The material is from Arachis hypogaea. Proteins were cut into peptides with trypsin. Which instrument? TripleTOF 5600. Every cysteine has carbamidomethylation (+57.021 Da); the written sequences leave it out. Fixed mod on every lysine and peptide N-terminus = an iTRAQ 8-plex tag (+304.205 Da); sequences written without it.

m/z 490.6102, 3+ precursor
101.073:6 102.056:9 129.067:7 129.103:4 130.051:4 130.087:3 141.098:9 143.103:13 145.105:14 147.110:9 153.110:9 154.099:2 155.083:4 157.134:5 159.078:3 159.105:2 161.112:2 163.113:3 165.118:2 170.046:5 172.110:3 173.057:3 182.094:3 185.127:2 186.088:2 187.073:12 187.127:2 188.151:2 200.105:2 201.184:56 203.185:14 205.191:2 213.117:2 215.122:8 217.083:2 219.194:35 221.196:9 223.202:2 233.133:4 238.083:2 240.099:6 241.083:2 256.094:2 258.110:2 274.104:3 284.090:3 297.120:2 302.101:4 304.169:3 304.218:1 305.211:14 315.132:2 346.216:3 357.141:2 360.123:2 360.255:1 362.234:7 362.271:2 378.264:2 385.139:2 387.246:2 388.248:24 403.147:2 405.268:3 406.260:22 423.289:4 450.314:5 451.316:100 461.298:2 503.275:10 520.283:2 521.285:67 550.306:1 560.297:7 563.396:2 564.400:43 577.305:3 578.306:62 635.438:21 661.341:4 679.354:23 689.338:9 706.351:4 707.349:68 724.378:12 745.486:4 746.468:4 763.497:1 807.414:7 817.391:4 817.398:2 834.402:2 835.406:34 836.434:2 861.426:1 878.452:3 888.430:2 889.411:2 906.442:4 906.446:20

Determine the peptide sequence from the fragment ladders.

The precursor has m/z 490.6102 and charge 3+, which gives a neutral mass of 1468.809 Da.

y series | from C-terminus | start H2O + H+ (19.018):
y1 451.316: +432.298 = K(+304.21)
y2 564.400: +113.084 = L/I
y3 635.438: +71.038 = A
y4 763.497: +128.059 = Q
Delta mass, final y ion to intact peptide (MH+): 706.32 = unidentified residues

From a start of one proton (1.007), the b ions read from the N-terminal end:
b1 406.260: +405.253 = T with the terminal +304.21
b2 521.285: +115.025 = D
b3 578.306: +57.021 = G
b4 707.349: +129.043 = E
b5 835.406: +128.057 = Q
b6 906.446: +71.040 = A
Subtracting water and the last b ion from MH+: 545.36 = unidentified residues

The assignment is TDGEQALK, and calculation gives its mass as 1468.835 Da. The steps do not tell L from I, so the letters chosen there are not shown by the ladders.

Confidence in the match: confident, 99%
Assignments:
* 157.134 = int AL-CO
* 185.127 = int AL
* 240.099 = int EQ-H2O
* 258.110 = int EQ
* 305.211 = intact tag
* 378.264 = a1
* 406.260 = b1
* 451.316 = y1
* 503.275 = b2-H2O
* 521.285 = b2
* 550.306 = a3
* 560.297 = b3-H2O
* 564.400 = y2
* 578.306 = b3
* 635.438 = y3
* 679.354 = a4
* 689.338 = b4-H2O
* 707.349 = b4
* 745.486 = y4-H2O
* 746.468 = y4-NH3
* 763.497 = y4
* 807.414 = a5
* 817.398 = b5-H2O
* 835.406 = b5
* 878.452 = a6
* 888.430 = b6-H2O
* 889.411 = b6-NH3
* 906.446 = b6